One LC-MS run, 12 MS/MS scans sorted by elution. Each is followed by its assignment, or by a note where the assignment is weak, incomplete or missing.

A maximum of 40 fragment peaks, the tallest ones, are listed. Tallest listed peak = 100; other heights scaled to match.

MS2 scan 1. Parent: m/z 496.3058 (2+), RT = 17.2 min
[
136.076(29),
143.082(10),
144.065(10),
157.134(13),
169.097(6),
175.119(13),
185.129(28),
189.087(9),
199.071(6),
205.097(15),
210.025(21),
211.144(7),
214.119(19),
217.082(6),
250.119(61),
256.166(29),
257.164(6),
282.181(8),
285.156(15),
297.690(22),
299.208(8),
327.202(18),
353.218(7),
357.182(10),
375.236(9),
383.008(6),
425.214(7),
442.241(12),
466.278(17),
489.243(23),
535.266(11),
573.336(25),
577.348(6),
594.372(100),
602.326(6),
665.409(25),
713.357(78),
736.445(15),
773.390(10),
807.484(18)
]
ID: LAAAAPPPRK (confidence 0.90)
Intensity explained: 43%
Organism: Homo sapiens
Neutral mass: 990.597 Da
Marked peaks: y5 594.37, y5(2+) 297.69, y6 +A 665.41, y7 +A 736.45, y8 +A 807.48, b2 +LA 185.13, b3 +A 256.17, b4 +A 327.20, y5-NH3 577.35, a2 157.13, a4 299.21, AAA internal 214.12, AAAA internal 285.16

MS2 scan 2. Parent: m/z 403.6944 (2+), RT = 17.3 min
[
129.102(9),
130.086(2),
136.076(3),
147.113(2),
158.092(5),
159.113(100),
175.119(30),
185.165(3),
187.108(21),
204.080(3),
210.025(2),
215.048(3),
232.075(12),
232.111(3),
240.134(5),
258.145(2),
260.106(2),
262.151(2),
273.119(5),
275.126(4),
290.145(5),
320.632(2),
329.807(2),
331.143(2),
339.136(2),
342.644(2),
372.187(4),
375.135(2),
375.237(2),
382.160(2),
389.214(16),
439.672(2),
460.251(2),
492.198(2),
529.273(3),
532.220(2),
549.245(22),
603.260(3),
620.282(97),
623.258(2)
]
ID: SVAC(+57.02)VDR (confidence 0.99)
Intensity explained: 88%
Organism: Homo sapiens
Neutral mass: 805.374 Da
Marked peaks: y1 +R 175.12, y2 +D 290.15, y3 +V 389.21, y4 +C(+57.02) 549.25, y4(2+) 275.13, y5 +A 620.28, b2 +SV 187.11, b3 +A 258.15, y1-NH3 158.09, y2-NH3 273.12, y3-NH3 372.19, y4-NH3 532.22, y5-NH3 603.26, b3-H2O 240.13, a2 159.11, AC(+57.02)-CO internal 204.08, AC(+57.02) internal 232.08, C(+57.02)V-CO internal 232.11, C(+57.02)V internal 260.11, VAC(+57.02) internal 331.14, C(+57.02)VD internal 375.14

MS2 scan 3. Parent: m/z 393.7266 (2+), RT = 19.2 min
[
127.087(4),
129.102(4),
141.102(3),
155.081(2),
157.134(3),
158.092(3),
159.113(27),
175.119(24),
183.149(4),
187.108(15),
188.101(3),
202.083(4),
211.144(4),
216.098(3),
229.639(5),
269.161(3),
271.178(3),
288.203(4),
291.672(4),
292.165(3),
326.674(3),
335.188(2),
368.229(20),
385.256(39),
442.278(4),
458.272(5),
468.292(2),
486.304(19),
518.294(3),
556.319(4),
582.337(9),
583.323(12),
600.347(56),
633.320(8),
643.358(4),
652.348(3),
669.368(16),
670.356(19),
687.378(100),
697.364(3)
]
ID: VSNTPLR (confidence 0.99)
Intensity explained: 87%
Organism: Homo sapiens
Neutral mass: 785.439 Da
Marked peaks: y1 +R 175.12, y2 +L 288.20, y3 +P 385.26, y4 +T 486.30, y5 +N 600.35, y6 +S 687.38, b2 +VS 187.11, y1-NH3 158.09, y2-NH3 271.18, y3-NH3 368.23, y4-H2O 468.29, y5-H2O 582.34, y5-NH3 583.32, y5-H2O(2+) 291.67, y5-NH3(2+) 292.17, y6-H2O 669.37, y6-NH3 670.36, y6-H2O(2+) 335.19, a2 159.11, PL-CO internal 183.15, NT-CO internal 188.10, SN internal 202.08, PL internal 211.14, NT internal 216.10

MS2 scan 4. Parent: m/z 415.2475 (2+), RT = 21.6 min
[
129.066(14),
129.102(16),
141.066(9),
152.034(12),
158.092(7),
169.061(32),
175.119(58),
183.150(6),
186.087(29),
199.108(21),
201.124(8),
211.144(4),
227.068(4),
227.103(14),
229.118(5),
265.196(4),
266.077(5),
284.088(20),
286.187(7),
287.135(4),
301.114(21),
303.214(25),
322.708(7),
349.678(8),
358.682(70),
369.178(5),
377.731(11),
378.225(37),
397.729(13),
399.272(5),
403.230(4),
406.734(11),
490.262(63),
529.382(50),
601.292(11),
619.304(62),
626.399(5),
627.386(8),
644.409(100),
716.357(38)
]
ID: GQDLLKR (confidence 0.55)
Neutral mass: 828.480 Da
Marked peaks: y1 +R 175.12, y2 +K 303.21, y4 +LL 529.38, y4(2+) 265.20, y5 +D 644.41, y5(2+) 322.71, b2 +GQ 186.09, b3 +D 301.11, y2-NH3 286.19, y3-NH3 399.27, y5-H2O 626.40, y5-NH3 627.39, y6-H2O(2+) 377.73, y6-NH3(2+) 378.23, b2-NH3 169.06, b3-NH3 284.09, a2 158.09, parent-NH3(2+) 406.73, DL-CO internal 201.12, DL internal 229.12

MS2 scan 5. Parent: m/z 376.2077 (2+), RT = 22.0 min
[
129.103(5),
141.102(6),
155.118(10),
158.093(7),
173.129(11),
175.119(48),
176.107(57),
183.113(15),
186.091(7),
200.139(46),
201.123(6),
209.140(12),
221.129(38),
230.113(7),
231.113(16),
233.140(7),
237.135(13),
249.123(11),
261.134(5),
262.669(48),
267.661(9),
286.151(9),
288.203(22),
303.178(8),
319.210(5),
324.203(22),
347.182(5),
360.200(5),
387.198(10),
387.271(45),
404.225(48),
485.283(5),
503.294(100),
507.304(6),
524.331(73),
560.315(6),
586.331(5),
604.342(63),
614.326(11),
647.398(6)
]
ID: not identified
Neutral mass: 750.401 Da

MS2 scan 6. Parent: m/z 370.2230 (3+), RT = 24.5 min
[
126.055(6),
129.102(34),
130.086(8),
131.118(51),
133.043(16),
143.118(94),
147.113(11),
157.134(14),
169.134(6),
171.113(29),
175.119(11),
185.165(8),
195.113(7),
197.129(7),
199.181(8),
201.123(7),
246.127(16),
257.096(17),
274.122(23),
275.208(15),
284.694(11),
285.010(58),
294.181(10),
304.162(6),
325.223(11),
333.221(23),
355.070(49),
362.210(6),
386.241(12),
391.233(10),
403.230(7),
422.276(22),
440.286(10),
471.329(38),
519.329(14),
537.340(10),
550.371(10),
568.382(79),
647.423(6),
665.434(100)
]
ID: AVLC(+57.02)PPPVKK (confidence 0.99)
Intensity explained: 66%
Neutral mass: 1107.647 Da
Marked peaks: y1 +K 147.11, y2 +K 275.21, y4 +PV 471.33, y5 +P 568.38, y5(2+) 284.69, y6 +P 665.43, y6(2+) 333.22, b2 +AV 171.11, y1-H2O 129.10, y1-NH3 130.09, a2 143.12, PV-CO internal 169.13, PP internal 195.11, PV internal 197.13, LC(+57.02)-CO internal 246.13, LC(+57.02) internal 274.12, PPV internal 294.18, PVK internal 325.22, PPPV internal 391.23, PPVK internal 422.28, PPPVK internal 519.33, Imm-C(cam) 133.04

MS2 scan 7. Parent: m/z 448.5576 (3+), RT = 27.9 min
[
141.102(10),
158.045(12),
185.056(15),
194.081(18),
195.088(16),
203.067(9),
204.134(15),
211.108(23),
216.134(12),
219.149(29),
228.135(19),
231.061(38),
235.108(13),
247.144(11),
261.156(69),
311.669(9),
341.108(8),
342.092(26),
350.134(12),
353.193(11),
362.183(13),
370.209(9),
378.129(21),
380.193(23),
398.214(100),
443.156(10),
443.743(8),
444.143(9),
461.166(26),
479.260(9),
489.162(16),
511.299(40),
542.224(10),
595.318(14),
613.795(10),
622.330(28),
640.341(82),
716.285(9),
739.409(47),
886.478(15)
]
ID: TM(+15.99)ENLVELHNK (confidence 0.99)
Intensity explained: 55%
Organism: Homo sapiens
Neutral mass: 1342.651 Da
Marked peaks: y2 +NK 261.16, y3 +H 398.21, y4 +L 511.30, y5 +E 640.34, y6 +V 739.41, y6(2+) 370.21, b3 +TM(+15.99)E 378.13, y5-H2O 622.33, y5-H2O(2+) 311.67, a3 350.13, NL internal 228.14, ELH-H2O internal 362.18, ELH internal 380.19, VELH internal 479.26

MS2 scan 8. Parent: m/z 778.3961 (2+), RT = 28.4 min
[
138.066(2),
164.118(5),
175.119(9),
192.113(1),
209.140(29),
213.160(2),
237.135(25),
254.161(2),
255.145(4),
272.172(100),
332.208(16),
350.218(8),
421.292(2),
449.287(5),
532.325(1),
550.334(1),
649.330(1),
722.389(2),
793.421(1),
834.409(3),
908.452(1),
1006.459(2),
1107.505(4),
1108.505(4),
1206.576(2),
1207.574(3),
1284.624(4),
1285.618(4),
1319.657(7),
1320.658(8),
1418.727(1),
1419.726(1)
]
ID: HVLVTGDANYVDPR (confidence 0.99)
Intensity explained: 97%
Organism: Homo sapiens
Neutral mass: 1554.778 Da
Marked peaks: y1 +R 175.12, y2 +P 272.17, y5 +YVD 649.33, y7 +AN 834.41, y9 +GD 1006.46, y10 +T 1107.51, y11 +V 1206.58, y12 +L 1319.66, y13 +V 1418.73, b2 +HV 237.14, b3 +L 350.22, b4 +V 449.29, b5 +T 550.33, b7 +GD 722.39, b8 +A 793.42, b12 1284.62, y2-H2O 254.16, y2-NH3 255.15, b3-H2O 332.21, b5-H2O 532.33, a2 209.14, a4 421.29, VL internal 213.16, y10 isotope 1108.51, y11 isotope 1207.57, b12 isotope 1285.62, y12 isotope 1320.66, y13 isotope 1419.73

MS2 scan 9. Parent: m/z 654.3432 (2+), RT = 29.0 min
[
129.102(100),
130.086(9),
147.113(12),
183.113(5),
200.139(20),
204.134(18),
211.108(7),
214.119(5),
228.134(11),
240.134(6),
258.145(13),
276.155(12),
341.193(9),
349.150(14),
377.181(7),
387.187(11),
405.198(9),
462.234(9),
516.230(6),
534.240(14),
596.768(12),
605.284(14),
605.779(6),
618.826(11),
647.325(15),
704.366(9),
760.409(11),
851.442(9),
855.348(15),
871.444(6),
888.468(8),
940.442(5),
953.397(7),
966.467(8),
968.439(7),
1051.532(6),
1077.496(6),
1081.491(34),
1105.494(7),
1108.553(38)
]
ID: AKGYQLLEEEK (confidence 0.99)
Intensity explained: 63%
Organism: Homo sapiens
Neutral mass: 1306.672 Da
Marked peaks: y1 +K 147.11, y2 +E 276.16, y3 +E 405.20, y4 +E 534.24, y5 +L 647.33, y6 +L 760.41, y7 +Q 888.47, y8 +Y 1051.53, y9 +G 1108.55, y10(2+) +K 618.83, b2 +AK 200.14, y1-H2O 129.10, y1-NH3 130.09, y2-H2O 258.15, y3-H2O 387.19, y4-H2O 516.23, y7-NH3 871.44, b2-NH3 183.11, b3-NH3 240.13, GYQ internal 349.15, GYQL internal 462.23

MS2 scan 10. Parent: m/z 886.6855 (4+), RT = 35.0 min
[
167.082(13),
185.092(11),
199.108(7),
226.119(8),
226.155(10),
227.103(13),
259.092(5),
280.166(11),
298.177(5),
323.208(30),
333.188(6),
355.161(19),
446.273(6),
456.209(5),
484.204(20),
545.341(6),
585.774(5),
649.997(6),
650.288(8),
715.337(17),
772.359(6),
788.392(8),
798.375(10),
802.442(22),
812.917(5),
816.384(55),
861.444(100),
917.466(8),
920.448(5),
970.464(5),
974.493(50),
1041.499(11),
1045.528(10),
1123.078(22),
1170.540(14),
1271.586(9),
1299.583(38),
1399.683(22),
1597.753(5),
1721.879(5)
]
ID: RPC(+57.02)AMVTPGAEEPSIPEPPKPAADQDGAEVLGTR (confidence 0.90)
Intensity explained: 96%
Organism: Homo sapiens
Neutral mass: 3542.713 Da
Marked peaks: y3 +GTR 333.19, y4 +L 446.27, y5 +V 545.34, y8 +GAE 802.44, y9 +D 917.47, y10 +Q 1045.53, y14 1399.68, y16(2+) +PK 812.92, y17 +P 1721.88, y17(2+) 861.44, y19(2+) +PE 974.49, y19(3+) 650.00, y22(2+) +PSI 1123.08, b6 715.34, b7 +T 816.38, b9 +PG 970.46, b10 +A 1041.50, b11 +E 1170.54, b11(2+) 585.77, b12 +E 1299.58, b7-H2O 798.38, b31-NH3(2+) 1597.75, a7 788.39, a12 1271.59, PS-H2O internal 167.08, PS internal 185.09, TP internal 199.11, PGA internal 226.12, PK internal 226.16, EP internal 227.10, EE internal 259.09, VTP-H2O internal 280.17, VTP internal 298.18, PPK internal 323.21, PGAE internal 355.16, PGAEE internal 484.20

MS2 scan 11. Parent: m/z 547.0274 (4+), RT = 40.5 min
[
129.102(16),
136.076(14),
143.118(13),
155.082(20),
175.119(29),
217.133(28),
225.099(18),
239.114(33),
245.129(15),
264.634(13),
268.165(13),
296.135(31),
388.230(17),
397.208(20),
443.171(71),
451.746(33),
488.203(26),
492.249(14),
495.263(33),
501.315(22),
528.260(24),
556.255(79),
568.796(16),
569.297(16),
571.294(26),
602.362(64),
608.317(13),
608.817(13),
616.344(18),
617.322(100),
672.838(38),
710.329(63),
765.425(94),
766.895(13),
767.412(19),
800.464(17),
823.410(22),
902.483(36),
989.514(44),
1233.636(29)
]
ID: THGM(+15.99)LPGLEPFSHYTLNVR (confidence 0.99)
Intensity explained: 88%
Organism: Homo sapiens
Neutral mass: 2184.080 Da
Marked peaks: y1 +R 175.12, y3 +NV 388.23, y4 +L 501.32, y5 +T 602.36, y6 +Y 765.43, y7 +H 902.48, y7(2+) 451.75, y8 +S 989.51, y8(2+) 495.26, y9(2+) +F 568.80, y10 +P 1233.64, y10(2+) 617.32, y13(2+) +GLE 766.90, b2 +TH 239.11, b3 +G 296.14, b4 +M(+15.99) 443.17, b5 +L 556.26, b7 +PG 710.33, b8 +L 823.41, y10-H2O(2+) 608.32, y11-H2O(2+) 672.84, a5 528.26, PG internal 155.08, PF-CO internal 217.13, SH internal 225.10, PF internal 245.13, LPG internal 268.17, PGLE internal 397.21, YTLN internal 492.25, Imm-Y 136.08, y9(2+) isotope 569.30, y10-H2O(2+) isotope 608.82

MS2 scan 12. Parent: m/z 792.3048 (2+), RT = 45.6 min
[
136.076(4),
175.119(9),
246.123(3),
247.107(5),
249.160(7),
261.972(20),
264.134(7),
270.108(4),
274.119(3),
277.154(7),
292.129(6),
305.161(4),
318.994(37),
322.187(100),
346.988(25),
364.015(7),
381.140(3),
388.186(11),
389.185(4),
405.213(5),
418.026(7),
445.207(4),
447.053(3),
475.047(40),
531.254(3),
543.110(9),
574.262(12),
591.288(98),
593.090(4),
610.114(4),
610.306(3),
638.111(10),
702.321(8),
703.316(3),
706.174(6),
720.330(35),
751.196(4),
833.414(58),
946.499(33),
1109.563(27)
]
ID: no peptide assigned
Neutral mass: 1582.595 Da

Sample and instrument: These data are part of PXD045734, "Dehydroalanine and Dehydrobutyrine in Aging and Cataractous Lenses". Organism of origin: Homo sapiens. The study quantifies dehydroalanine and dehydrobutyrine modifications on human lens proteins as a function of donor age and age-related nuclear cataract. Lenses from donors of different age groups, with or without cataract, were dissected into regions and fractionated by solubility before label-free proteomics. Recorded for this sample: material: lens fiber cells; extract: urea-insoluble fraction. The digesting enzyme was trypsin. Instrument = Q Exactive; fragmentation = HCD.